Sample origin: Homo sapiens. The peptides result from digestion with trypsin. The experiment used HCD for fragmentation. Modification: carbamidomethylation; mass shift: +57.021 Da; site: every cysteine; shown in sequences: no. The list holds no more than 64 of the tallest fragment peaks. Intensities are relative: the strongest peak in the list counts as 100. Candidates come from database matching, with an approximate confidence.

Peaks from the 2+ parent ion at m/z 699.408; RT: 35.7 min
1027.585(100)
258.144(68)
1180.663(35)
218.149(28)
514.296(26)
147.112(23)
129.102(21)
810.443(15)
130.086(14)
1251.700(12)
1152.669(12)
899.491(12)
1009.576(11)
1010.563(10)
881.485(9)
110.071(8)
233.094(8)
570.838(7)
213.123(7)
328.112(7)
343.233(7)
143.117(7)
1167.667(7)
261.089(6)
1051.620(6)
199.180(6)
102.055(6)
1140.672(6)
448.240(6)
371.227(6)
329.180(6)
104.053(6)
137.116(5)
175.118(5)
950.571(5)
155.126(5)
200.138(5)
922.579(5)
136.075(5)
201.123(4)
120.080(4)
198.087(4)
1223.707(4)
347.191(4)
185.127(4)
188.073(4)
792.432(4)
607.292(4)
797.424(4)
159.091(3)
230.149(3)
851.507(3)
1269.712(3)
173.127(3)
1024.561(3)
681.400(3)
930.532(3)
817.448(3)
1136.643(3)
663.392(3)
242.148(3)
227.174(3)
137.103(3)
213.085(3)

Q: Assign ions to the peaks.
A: 102.055 [imm E] | 129.102 [y1-H2O] | 130.086 [y1-NH3] | 147.112 [y1] | 199.180 [LI-CO internal] | 200.138 [y2-H2O] | 201.123 [y2-NH3] | 218.149 [y2] | 227.174 [LI internal] | 230.149 [a3] | 258.144 [b3] | 329.180 [y3-H2O] | 343.233 [a4] | 347.191 [y3] | 371.227 [b4] | 448.240 [y4] | 514.296 [y9^2+] | 570.838 [y10^2+] | 681.400 [PIRNVT internal] | 817.448 [y7] | 851.507 [b8] | 922.579 [a9] | 930.532 [y8] | 950.571 [b9] | 1009.576 [y9-H2O] | 1010.563 [y9-NH3] | 1027.585 [y9] | 1051.620 [b10] | 1140.672 [y10] | 1152.669 [a11] | 1180.663 [b11] | 1223.707 [a12] | 1251.700 [b12]

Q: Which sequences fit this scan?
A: SGLIPIRNVTEAK (confidence 99%)